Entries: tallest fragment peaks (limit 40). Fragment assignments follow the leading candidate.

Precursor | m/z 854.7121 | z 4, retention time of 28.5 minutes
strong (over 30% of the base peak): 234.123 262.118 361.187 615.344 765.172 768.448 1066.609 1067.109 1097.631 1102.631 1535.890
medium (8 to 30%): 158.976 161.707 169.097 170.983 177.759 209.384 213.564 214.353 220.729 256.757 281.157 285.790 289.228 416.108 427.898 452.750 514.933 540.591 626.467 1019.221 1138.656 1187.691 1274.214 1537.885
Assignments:
m/z 361.19: b3
m/z 262.12: b2
m/z 234.12: a2
m/z 1067.11: y22^2 13C
m/z 1535.89: y16
m/z 1066.61: y22^2
m/z 1097.63: y11
m/z 615.34: y6
m/z 768.45: y16^2
m/z 1019.22: y32^3
m/z 1274.21: y27^2
m/z 169.10: internal PA
Ranking:
  NFVPDPAQSSVAAPAAQTKPAAAKPAVSKPAAQTK | 60%
Measured neutral mass: 3414.819 Da

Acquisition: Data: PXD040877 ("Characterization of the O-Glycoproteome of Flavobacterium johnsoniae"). Origin (species): Flavobacterium johnsoniae UW101. Sample details: strain: UW101; extract: SDS-PAGE gel bands, trypsin digest. Digestion: trypsin. Tandem mass spectra were obtained on Orbitrap Fusion Lumos.